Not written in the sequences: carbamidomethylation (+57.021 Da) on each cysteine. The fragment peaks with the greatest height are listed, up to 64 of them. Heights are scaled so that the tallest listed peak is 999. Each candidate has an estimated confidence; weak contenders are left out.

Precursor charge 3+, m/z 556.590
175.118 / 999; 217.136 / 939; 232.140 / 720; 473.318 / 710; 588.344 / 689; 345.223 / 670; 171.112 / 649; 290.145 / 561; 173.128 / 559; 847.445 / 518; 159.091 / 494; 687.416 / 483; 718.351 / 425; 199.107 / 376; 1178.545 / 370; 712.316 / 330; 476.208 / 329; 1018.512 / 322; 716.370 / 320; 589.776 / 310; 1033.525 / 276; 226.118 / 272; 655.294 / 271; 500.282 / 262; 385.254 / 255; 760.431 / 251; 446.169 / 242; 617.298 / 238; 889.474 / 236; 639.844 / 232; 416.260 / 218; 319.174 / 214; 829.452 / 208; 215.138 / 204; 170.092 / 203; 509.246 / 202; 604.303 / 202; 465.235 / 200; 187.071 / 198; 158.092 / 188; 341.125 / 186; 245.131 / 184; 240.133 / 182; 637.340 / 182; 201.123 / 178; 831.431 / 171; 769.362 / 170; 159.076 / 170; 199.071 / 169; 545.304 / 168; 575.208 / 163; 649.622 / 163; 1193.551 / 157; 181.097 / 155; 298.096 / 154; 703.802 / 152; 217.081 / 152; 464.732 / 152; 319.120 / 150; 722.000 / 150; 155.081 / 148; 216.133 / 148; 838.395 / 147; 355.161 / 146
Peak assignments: y1-NH3 (158.092), y1 (175.118), a2 (217.136), b2 (245.131), y3 (345.223), y4 (416.260), y5 (545.304), y10^2 (589.776), y11^2 (655.294), y12-NH3^2 (703.802), y12^2 (712.316), y7 (760.431), y8 (889.474), y9 (1018.512), y10 (1178.545)
Possible sequences: {"MLNMCEESKEAGIR": "very high, 99%"}
Mods: only the fixed ones | Calculated mass: 1666.7477 Da | Matched intensity: 29% | Bond coverage: 10 of 13 | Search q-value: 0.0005 | Order taken from the database: M1-L2, S8-K9, G12-I13

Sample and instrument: Species listed for the study: Homo sapiens and Doryteuthis pealeii. Protein digestion was performed with trypsin. These are HCD spectra acquired on Orbitrap Exploris 480.